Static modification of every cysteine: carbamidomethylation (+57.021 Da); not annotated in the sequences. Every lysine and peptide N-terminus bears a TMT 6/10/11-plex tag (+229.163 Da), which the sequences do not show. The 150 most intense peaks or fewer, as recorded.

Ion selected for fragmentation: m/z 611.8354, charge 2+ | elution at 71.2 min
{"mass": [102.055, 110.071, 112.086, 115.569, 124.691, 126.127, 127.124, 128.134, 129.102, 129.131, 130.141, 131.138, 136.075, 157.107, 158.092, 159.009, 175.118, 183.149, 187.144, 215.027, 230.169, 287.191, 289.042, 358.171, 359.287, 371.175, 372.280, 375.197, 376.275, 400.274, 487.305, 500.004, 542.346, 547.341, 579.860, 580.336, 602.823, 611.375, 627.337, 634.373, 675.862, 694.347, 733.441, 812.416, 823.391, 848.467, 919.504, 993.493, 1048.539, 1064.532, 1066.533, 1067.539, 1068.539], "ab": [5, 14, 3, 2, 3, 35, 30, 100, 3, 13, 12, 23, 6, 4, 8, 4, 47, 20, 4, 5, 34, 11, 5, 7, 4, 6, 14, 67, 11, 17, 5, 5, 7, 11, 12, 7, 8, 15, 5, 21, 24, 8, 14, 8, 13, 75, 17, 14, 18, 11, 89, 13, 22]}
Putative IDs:
* GLFSVDAER (99%)
Molecular formula: C51[13C]4H88N13[15N]O17
Theoretical neutral mass: 1221.6556 Da
Error: +0.5 ppm
Taxon: Felis catus
Measured neutral mass: 1221.656 Da
Ion assignments: 102.055 is immonium E | 112.086 is immonium R-NH3 | 126.127 is reporter ion | 127.124 is reporter ion | 128.134 is reporter ion | 129.131 is reporter ion | 130.141 is reporter ion | 131.138 is reporter ion | 157.107 is y(1)-H2O | 158.092 is y(1)-NH3 | 175.118 is y(1) | 230.169 is tag ion | 287.191 is b(1) | 358.171 is y(3)-NH3 | 372.280 is a(2) | 375.197 is y(3) | 400.274 is b(2) | 547.341 is b(3) | 602.823 is precursor-H2O 2+ | 634.373 is b(4) | 733.441 is b(5) | 823.391 is y(7) | 848.467 is b(6) | 919.504 is b(7) | 1048.539 is b(8)

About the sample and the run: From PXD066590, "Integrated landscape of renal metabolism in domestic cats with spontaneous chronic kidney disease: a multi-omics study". The analysed material came from Felis catus. Conditions of this sample: material: kidney medulla. Enzyme: trypsin. The mass spectrometer was Orbitrap Fusion Lumos.